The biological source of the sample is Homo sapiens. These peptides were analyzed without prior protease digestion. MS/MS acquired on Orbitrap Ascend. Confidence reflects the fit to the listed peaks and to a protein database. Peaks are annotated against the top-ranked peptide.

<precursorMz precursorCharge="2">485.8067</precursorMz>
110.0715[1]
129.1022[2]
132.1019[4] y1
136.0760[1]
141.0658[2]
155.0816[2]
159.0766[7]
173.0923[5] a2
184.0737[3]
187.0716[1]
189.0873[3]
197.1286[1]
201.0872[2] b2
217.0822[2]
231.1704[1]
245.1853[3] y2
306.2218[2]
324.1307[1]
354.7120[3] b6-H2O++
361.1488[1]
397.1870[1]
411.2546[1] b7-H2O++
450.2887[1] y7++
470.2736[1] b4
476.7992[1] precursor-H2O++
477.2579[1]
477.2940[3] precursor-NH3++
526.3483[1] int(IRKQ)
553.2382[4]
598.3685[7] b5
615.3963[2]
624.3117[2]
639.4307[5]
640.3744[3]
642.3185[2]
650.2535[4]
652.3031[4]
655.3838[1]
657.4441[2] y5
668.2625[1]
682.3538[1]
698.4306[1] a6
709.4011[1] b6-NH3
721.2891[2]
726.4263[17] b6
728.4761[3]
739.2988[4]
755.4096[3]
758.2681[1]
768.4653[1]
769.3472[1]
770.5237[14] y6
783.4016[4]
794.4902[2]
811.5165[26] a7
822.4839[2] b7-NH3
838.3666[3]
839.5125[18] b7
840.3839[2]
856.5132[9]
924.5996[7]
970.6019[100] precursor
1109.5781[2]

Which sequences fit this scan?
AEIRKQIL
P(correct): 99%
Likely interfering peptide: DATQDHAVL, 2+, precursor 485.24. Ions: 187.07: b2; 231.17: y2; 668.26: b6; 682.35: y6; 739.30: b7; 783.40: y7; 838.37: b8